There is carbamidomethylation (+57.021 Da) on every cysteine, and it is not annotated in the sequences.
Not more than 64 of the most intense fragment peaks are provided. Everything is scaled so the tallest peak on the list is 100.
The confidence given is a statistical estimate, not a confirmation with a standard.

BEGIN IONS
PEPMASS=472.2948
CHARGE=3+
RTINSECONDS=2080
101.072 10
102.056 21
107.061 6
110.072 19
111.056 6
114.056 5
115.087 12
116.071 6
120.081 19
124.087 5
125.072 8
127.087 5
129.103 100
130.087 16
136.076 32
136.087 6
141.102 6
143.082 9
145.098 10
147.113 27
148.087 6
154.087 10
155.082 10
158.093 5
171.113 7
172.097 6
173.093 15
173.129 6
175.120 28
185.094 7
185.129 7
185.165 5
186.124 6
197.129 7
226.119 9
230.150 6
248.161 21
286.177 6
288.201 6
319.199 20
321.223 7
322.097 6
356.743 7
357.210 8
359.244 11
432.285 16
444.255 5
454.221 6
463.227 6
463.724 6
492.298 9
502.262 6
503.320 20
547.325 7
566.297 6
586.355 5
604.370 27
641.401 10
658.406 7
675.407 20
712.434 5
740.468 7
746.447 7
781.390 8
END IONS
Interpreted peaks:
mz,ion
102.056,immonium E
116.071,y2-17^2
129.103,y1-18
130.087,y1-17
147.113,y1
230.150,y2-18
248.161,y2
286.177,internal TAL
319.199,y3
432.285,y4
492.298,b10^2
503.320,y5
586.355,y6-18
604.370,y6
658.406,y13^2
675.407,y7
740.468,b7
746.447,y8
Peptide: VKKLEAAATALATK
Match probability: 99%
Intensity explained: 46% | Bonds covered: 9 of 13 | Protein match: Large ribosomal subunit protein uL4 (Rpl4, Q9D8E6) | Location: 351-364 | Residues the ladder does not order: K2-A6

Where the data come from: Species listed for the study: Homo sapiens and Mus musculus. The sample: material: cortex; genotype: wild type; treatment: immunoprecipitation with anti-CUL3; time: adult; extract: immunoprecipitate. Digestion protease: trypsin. Instrument: Q Exactive; fragmentation: HCD.